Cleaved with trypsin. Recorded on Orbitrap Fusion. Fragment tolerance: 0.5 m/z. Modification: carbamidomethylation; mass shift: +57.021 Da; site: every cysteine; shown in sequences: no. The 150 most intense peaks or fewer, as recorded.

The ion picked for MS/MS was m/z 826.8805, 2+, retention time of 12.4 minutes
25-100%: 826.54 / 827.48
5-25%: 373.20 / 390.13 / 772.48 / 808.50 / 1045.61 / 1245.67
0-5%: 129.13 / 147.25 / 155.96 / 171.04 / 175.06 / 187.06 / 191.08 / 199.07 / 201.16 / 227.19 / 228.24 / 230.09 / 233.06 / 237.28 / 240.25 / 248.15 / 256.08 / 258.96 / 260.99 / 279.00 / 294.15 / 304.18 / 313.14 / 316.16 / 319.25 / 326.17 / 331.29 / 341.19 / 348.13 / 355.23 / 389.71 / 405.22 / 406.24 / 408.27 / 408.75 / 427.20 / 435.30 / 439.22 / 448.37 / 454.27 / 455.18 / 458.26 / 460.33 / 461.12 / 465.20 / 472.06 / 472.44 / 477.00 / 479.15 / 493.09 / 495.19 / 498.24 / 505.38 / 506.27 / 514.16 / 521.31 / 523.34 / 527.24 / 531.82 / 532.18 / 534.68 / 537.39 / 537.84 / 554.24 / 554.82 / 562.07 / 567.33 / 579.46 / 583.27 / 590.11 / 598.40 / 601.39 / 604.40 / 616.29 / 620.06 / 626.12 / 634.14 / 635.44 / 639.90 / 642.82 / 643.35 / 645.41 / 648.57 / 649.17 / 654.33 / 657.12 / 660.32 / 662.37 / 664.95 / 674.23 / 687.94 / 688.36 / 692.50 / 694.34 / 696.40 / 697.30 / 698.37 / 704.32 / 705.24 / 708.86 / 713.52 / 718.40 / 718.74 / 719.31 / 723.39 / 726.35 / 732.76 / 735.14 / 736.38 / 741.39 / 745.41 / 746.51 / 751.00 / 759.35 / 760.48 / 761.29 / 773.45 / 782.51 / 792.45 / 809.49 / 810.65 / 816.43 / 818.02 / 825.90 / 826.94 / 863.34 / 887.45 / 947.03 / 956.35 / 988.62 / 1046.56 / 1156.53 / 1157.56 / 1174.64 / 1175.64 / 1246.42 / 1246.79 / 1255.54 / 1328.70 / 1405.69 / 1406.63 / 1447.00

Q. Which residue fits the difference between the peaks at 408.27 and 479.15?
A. The observed gap, 70.88, agrees with the residue mass of alanine (A), 71.04.

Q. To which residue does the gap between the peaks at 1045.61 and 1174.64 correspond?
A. Taking the difference yields 129.03, in agreement with glutamate (E), residue mass 129.04.

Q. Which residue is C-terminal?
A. Lysine, K.

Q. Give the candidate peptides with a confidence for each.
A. EMM[Oxidation]AEGTDPAVVSATK
Confidence: 90%
Could also be: EM[Oxidation]MAEGTDPAVVSATK (5%)
The fragments leave the site open.

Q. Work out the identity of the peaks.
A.
y1 147.25
y2 248.15
y3 319.25
y4 406.24
y5 505.38
y6 604.40
y8 772.48
y9 887.45
y10 988.62
y11 1045.61
y11++ 523.34
y12 1174.64
y13 1245.67
b3 408.27
b4 479.15
b14 1405.69
y1-H2O 129.13
y12-NH3 1157.56
b3-H2O 390.13
b4-H2O 461.12
b8-H2O 863.34
a2 233.06
parent-H2O++ 818.02
y5 M+1 506.27
y8 M+1 773.45
y11 M+1 1046.56
y12 M+1 1175.64

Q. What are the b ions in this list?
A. b3, b4 and b14.